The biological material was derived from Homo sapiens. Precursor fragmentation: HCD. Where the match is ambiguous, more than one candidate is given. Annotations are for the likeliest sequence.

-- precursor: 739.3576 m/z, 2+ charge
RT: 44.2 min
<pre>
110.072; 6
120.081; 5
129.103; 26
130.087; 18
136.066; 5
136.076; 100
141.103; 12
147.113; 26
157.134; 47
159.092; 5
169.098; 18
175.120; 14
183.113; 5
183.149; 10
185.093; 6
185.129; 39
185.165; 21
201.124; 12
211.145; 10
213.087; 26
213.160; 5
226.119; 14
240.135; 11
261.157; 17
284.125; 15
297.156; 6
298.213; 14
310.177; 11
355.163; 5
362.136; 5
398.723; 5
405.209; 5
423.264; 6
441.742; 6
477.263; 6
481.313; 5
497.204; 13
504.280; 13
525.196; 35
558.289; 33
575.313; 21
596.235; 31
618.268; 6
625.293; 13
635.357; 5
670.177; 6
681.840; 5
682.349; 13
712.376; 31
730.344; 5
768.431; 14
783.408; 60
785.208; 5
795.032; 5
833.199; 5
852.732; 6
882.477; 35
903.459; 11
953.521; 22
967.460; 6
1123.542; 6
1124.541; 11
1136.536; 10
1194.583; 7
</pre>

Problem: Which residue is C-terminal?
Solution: Residue: arginine (R).

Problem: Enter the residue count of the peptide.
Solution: Its length is 13 residues.

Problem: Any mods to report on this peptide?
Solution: Yes, specifically cyclisation to pyroglutamate on the N-terminus.

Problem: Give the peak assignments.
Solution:
* 175.12 = y1
* 405.21 = y3
* 504.28 = y4
* 575.31 = y5
* 712.38 = y6
* 783.41 = y7
* 882.48 = y8
* 441.74 = y8(2+)
* 953.52 = y9
* 477.26 = y9(2+)
* 362.14 = b3
* 525.20 = b4
* 596.24 = b5
* 558.29 = y5-NH3
* 497.20 = a4
* 730.34 = p-H2O(2+)
* 183.11 = internal-VT-H2O
* 201.12 = internal-VT
* 110.07 = imm. H
* 136.08 = imm. Y

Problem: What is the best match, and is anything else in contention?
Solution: (pyro)-QSYYAVAHAVTER [very high, 99%]

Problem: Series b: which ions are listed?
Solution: b3, b4 and b5.

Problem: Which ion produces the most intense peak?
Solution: The annotation at m/z 136.076 is imm. Y, which stands for the immonium ion of tyrosine.

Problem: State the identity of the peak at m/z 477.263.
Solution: Assignment for m/z 477.263: y9(2+), i.e. the last 9 residues (AVAHAVTER), charge 2+.